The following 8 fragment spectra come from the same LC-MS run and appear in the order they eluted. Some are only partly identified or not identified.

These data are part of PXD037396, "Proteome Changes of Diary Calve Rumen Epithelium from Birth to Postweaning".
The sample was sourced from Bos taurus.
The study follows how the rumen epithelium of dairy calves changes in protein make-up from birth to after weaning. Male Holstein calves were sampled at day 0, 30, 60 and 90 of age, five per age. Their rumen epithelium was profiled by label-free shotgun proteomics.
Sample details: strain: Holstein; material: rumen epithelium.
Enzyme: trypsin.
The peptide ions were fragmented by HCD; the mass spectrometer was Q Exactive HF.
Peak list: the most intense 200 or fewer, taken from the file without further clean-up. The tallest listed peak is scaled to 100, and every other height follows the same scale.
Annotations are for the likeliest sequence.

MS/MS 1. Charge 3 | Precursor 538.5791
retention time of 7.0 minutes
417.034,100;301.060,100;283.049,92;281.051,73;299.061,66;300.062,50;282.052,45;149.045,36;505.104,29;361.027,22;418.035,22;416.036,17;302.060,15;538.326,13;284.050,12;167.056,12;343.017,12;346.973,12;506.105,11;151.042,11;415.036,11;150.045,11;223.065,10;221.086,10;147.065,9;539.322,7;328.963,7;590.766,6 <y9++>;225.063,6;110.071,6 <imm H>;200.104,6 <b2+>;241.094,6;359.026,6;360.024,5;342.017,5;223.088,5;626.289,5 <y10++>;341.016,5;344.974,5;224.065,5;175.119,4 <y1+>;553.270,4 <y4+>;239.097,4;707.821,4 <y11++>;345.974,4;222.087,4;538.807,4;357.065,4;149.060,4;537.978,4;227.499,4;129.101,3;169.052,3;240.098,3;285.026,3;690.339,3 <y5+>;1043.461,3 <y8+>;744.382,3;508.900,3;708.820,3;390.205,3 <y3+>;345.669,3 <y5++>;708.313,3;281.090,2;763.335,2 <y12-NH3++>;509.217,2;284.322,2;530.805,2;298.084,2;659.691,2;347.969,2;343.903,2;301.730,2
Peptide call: AQYAHSEHHYSQR
Match probability: 90%
Share of listed intensity explained: 5%
Cleavages seen: 8 of 12
Order not fixed by the main ion series: A1-Q2, S6-H8, S11-Q12

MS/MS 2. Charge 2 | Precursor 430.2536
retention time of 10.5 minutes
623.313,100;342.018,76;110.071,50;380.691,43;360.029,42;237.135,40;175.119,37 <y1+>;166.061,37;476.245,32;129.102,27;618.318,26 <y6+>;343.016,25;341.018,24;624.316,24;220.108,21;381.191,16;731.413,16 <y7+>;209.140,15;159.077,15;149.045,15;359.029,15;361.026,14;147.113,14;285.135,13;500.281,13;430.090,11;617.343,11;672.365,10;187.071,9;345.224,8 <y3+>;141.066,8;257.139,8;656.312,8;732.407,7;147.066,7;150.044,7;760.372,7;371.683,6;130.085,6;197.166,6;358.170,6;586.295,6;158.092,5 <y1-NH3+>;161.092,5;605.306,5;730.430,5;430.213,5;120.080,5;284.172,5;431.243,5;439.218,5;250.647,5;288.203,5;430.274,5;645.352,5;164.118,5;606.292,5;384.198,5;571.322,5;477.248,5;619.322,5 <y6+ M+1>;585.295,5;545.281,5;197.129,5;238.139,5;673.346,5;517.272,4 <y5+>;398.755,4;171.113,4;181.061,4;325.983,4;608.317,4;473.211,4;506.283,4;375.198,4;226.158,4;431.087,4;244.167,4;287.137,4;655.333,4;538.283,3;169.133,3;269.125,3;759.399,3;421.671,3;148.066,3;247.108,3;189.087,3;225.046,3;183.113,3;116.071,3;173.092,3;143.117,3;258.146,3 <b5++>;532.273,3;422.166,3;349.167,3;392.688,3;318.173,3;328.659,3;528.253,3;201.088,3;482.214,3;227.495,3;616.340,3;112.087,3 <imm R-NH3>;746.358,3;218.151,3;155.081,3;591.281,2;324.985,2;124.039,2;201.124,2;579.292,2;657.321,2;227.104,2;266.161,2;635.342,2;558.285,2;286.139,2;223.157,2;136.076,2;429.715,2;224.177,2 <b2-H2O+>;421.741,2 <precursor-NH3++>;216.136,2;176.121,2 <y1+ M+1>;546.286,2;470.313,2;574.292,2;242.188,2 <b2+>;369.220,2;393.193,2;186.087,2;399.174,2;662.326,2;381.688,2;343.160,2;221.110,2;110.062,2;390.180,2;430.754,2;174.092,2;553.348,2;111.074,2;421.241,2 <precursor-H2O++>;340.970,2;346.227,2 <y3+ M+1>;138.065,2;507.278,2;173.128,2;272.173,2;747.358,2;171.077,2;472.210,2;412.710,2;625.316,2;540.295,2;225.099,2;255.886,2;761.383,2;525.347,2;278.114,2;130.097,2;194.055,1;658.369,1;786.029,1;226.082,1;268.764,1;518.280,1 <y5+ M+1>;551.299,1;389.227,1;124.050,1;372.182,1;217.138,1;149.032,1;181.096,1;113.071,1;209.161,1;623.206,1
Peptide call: KLTGDLGR
Match probability: 90%
Share of listed intensity explained: 10%
Cleavages seen: 5 of 7
Order not fixed by the main ion series: G4-D5, L6-G7

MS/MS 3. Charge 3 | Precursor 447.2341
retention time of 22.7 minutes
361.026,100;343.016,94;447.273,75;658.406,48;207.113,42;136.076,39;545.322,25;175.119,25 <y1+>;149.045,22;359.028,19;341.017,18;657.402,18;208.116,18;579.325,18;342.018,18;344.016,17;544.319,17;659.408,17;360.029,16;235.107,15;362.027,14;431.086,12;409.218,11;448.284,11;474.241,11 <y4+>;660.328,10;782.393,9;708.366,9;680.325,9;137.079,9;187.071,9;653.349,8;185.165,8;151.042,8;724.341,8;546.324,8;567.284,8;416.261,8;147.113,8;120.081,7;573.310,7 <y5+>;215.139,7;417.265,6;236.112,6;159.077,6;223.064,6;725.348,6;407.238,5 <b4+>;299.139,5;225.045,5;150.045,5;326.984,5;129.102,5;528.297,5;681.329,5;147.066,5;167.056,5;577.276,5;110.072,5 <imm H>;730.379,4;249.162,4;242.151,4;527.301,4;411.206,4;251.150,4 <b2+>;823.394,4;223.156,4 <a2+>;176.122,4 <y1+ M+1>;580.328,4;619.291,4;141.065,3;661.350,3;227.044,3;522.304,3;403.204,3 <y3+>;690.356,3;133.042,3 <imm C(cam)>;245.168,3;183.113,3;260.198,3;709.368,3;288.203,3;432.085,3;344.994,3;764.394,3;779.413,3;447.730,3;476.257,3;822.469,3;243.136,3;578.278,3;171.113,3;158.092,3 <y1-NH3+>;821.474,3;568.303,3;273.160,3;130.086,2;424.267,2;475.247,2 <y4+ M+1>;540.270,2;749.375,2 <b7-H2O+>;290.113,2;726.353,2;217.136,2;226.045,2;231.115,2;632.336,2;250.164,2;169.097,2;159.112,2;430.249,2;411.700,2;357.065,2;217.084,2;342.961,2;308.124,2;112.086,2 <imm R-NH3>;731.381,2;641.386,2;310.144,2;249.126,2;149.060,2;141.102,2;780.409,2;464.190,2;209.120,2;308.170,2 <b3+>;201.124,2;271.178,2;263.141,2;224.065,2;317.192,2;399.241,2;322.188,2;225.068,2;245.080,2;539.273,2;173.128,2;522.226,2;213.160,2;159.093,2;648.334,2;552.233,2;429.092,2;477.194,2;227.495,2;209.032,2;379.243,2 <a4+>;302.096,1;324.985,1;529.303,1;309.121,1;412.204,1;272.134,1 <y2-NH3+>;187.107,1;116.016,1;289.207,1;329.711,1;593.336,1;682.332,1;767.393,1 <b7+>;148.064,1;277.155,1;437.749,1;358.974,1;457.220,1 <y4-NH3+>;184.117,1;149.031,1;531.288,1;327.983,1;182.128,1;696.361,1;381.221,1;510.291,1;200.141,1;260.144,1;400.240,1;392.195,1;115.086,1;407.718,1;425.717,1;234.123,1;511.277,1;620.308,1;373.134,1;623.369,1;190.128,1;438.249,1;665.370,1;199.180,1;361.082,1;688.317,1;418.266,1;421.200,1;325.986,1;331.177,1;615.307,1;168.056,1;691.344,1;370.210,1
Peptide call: HLGVC[Carbamidomethyl]ISVANNR
Match probability: 45%
Other candidates: HIGVC[Carbamidomethyl]ISVANNR [45%]
Leucine and isoleucine cannot be told apart here.
Looks chimeric with: ADEGISFR [z=2] - b2+ 187.07, y2+ 322.19, b4+ 373.13, y3+ 409.22, y4+ 522.30, y5+ 579.33, y6+ 708.37, y7+ 823.39

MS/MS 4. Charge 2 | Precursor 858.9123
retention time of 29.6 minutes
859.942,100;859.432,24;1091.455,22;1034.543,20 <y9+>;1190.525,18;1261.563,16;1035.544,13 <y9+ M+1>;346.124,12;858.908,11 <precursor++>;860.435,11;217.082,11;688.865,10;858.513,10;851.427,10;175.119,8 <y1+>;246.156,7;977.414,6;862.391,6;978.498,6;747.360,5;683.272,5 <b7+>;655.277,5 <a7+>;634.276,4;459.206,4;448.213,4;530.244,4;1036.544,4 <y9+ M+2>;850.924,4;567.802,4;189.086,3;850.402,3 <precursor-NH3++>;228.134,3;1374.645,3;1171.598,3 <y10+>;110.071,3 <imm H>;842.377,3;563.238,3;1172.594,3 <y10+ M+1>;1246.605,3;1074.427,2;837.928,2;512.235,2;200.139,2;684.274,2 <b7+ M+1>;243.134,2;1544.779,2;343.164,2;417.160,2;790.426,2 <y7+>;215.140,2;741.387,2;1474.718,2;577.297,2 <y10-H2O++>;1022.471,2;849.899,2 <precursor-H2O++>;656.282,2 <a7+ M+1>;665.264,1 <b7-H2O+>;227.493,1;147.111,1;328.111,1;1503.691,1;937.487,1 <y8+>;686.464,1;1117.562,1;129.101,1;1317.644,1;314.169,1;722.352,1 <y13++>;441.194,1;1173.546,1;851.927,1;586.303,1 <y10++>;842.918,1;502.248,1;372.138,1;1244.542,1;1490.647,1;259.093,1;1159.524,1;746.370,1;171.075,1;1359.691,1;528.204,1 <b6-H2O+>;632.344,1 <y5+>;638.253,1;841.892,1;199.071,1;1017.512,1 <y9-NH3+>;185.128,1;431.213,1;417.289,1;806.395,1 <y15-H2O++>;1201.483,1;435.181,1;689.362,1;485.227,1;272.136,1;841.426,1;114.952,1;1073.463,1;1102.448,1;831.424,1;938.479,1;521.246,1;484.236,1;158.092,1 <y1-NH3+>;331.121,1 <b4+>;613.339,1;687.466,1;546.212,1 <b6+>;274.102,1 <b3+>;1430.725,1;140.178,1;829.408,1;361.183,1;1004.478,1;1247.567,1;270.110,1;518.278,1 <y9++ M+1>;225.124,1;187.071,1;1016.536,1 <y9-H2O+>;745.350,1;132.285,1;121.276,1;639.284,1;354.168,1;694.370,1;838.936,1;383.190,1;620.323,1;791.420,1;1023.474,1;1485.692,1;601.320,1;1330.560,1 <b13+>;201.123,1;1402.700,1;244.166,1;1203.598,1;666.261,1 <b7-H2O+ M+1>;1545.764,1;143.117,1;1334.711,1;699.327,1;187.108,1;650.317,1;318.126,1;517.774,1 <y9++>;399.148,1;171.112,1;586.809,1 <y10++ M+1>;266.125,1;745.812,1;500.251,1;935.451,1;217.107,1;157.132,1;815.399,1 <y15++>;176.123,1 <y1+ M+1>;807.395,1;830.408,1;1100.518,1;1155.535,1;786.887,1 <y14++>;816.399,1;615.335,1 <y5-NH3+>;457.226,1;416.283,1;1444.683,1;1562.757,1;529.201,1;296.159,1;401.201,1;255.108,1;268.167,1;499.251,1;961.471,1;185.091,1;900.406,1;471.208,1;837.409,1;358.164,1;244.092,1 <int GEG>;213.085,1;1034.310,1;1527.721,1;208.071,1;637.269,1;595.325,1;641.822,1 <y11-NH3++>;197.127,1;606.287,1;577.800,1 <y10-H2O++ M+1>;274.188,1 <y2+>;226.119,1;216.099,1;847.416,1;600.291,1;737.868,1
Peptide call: SGEGSQHPFGTMNIVR
Match probability: 98%
Share of listed intensity explained: 20%
Cleavages seen: 12 of 15
Order not fixed by the main ion series: S5-Q6, G10-T11, M12-N13

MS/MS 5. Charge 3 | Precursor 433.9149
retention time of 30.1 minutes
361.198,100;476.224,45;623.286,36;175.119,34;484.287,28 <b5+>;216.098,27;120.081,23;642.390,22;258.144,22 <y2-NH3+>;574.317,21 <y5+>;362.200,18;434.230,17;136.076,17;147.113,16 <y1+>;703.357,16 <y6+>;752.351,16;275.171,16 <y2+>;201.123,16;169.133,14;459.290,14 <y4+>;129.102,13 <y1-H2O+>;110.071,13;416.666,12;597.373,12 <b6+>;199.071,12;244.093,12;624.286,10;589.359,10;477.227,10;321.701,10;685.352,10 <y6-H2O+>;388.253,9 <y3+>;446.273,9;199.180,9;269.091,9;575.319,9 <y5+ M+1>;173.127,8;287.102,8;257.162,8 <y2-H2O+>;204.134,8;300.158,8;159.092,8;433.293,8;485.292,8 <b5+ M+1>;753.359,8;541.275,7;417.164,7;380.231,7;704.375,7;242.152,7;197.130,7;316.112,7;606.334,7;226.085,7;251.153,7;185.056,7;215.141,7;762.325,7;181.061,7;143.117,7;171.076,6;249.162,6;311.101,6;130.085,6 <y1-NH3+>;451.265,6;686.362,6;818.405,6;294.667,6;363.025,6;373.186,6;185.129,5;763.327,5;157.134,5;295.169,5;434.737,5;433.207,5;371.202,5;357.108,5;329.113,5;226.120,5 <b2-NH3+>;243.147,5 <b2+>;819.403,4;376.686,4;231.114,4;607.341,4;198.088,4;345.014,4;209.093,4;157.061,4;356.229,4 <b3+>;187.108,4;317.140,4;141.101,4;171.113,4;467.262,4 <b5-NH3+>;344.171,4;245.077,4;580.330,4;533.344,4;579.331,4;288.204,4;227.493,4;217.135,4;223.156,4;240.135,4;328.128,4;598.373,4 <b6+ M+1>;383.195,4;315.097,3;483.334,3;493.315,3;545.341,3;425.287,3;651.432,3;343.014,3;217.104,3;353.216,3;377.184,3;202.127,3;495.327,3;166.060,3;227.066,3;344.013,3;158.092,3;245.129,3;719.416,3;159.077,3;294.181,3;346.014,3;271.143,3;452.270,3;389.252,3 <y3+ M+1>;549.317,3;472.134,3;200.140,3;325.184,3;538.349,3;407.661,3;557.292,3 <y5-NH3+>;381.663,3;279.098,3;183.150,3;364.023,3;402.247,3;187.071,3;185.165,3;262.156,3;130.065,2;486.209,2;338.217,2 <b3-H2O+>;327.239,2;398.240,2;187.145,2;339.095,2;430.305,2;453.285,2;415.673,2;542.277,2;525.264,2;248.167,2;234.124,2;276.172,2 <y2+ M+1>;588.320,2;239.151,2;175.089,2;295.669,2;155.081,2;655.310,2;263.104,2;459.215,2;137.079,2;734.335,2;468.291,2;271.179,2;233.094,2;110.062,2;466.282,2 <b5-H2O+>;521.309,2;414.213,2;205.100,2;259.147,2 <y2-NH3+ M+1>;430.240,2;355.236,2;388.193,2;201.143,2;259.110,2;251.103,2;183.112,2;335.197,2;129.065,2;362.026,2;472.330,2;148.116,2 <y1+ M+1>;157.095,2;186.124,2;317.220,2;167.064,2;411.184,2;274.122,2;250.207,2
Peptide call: NKLAGLEDALQK
Match probability: 99%
Share of listed intensity explained: 19%
Cleavages seen: 9 of 11
Order not fixed by the main ion series: N1-K2, A4-G5

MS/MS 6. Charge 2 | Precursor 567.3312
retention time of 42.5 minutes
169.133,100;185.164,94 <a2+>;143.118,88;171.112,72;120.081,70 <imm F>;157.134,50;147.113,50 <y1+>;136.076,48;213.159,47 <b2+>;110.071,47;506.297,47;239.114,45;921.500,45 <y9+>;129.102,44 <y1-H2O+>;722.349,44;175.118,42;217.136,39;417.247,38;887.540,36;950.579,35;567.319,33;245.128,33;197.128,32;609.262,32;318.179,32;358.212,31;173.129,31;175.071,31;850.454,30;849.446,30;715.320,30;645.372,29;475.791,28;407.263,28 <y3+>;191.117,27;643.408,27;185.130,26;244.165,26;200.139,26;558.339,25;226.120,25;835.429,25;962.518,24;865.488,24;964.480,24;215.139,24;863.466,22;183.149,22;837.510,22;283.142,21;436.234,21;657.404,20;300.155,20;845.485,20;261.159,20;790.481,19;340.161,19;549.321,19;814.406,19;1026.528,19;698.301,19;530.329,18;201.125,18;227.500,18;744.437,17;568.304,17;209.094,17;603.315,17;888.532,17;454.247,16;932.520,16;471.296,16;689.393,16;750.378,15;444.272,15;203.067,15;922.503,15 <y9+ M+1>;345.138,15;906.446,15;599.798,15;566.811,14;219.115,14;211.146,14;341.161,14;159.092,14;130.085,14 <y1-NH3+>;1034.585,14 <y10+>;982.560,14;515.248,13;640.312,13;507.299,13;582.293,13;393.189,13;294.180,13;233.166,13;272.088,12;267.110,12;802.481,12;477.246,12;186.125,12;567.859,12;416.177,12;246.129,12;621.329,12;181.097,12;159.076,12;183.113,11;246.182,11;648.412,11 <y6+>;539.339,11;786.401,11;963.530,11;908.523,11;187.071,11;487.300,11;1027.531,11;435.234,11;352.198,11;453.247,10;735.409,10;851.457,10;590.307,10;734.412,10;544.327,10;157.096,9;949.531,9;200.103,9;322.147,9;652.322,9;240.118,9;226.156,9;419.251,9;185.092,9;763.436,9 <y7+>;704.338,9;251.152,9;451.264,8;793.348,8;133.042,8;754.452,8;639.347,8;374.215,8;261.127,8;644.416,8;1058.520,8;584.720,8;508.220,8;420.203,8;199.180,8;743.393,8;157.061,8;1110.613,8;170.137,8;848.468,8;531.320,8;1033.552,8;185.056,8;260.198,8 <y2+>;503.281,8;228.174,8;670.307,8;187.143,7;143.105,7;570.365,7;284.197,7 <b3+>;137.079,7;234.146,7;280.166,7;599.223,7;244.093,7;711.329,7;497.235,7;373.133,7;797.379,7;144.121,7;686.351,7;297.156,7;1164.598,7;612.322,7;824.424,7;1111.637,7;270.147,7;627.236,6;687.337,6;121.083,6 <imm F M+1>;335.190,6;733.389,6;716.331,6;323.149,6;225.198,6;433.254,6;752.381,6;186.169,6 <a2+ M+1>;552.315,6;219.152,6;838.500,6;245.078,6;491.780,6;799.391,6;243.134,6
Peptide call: VLASDAAVFLK
Match probability: 90%
Share of listed intensity explained: 13%
Cleavages seen: 8 of 10
Order not fixed by the main ion series: A6-V8

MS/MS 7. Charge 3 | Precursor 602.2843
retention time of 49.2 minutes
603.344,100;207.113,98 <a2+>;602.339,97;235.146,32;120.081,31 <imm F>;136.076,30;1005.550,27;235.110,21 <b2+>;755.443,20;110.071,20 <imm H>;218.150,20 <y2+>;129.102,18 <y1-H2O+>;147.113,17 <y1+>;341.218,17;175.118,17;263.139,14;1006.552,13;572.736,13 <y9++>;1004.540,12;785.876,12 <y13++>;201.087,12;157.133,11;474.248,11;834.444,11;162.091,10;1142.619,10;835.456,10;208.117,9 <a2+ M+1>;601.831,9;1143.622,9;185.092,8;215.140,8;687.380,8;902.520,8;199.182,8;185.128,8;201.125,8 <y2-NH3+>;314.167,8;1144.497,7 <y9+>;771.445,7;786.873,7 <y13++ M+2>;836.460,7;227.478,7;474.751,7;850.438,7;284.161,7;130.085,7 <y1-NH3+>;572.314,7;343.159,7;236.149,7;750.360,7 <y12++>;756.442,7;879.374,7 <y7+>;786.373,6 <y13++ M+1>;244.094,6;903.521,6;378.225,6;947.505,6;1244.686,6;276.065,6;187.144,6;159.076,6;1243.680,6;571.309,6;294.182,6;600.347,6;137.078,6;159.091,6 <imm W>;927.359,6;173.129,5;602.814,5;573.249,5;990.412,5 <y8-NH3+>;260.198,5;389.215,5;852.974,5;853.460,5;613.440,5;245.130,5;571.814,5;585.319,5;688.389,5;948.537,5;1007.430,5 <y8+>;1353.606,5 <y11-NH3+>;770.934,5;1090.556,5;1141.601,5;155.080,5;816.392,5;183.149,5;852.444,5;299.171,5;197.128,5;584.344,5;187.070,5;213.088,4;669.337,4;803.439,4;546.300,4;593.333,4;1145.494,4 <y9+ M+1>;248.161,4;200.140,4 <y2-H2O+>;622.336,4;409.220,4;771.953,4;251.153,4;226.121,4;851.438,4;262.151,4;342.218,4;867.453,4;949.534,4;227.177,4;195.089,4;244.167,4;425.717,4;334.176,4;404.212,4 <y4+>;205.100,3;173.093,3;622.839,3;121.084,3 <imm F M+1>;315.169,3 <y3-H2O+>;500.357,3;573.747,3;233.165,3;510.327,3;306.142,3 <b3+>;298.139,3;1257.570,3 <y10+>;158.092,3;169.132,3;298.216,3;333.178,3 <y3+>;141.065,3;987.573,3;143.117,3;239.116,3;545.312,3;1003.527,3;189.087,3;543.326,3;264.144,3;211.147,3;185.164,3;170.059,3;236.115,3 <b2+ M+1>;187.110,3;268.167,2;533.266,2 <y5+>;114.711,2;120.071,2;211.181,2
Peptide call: SFAELLHQC[Carbamidomethyl]WEADAK
Match probability: 99%
Share of listed intensity explained: 27%
Cleavages seen: 11 of 14
Order not fixed by the main ion series: S1-F2, E4-L5, C9-W10

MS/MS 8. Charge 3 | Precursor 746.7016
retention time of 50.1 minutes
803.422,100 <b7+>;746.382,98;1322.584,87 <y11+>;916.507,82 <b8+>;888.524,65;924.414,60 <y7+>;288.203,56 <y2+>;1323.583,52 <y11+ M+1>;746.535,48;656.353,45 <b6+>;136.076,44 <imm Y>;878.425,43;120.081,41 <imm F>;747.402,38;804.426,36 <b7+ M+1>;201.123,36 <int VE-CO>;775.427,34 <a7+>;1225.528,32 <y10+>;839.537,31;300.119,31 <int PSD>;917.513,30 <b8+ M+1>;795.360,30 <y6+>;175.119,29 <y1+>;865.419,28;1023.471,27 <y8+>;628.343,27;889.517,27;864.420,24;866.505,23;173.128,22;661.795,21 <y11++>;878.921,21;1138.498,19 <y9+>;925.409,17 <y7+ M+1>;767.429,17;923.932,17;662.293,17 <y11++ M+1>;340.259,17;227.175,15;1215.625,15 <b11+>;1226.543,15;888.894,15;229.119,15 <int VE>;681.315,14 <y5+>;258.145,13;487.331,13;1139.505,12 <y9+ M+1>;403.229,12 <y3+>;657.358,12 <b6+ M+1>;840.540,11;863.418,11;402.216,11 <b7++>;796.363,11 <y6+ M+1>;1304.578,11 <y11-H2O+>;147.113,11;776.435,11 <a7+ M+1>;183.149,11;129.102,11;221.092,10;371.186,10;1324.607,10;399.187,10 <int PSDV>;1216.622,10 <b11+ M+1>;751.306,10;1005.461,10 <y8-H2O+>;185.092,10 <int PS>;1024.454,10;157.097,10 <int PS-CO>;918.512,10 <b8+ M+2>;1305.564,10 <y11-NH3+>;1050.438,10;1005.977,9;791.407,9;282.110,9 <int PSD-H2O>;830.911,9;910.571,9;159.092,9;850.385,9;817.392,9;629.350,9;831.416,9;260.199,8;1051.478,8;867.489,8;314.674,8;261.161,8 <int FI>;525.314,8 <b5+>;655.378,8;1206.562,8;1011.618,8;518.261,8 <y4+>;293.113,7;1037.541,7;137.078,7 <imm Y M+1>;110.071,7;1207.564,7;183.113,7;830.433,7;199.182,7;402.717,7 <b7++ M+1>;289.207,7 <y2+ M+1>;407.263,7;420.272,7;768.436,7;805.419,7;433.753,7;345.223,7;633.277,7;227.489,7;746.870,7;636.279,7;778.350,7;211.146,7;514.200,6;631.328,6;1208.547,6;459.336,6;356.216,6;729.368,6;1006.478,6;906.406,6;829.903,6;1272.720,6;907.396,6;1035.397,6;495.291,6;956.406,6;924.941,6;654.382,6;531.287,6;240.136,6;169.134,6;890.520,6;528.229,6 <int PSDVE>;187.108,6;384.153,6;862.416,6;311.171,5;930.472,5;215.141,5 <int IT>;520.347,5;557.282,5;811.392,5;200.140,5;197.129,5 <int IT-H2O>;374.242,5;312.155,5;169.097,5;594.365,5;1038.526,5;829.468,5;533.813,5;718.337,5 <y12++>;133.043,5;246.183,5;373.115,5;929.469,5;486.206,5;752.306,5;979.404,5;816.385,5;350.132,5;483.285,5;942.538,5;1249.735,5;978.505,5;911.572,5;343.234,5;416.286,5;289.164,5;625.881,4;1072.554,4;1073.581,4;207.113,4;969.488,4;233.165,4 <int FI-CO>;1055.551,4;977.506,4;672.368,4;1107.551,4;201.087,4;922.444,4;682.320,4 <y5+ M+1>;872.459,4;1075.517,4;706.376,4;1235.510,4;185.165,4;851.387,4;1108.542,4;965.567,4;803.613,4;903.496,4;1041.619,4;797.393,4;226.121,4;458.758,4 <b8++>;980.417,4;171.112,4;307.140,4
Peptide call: GRPITMFIPSDVENYDDIR
Match probability: 99%
Share of listed intensity explained: 46%
Cleavages seen: 14 of 18
Order not fixed by the main ion series: G1-T5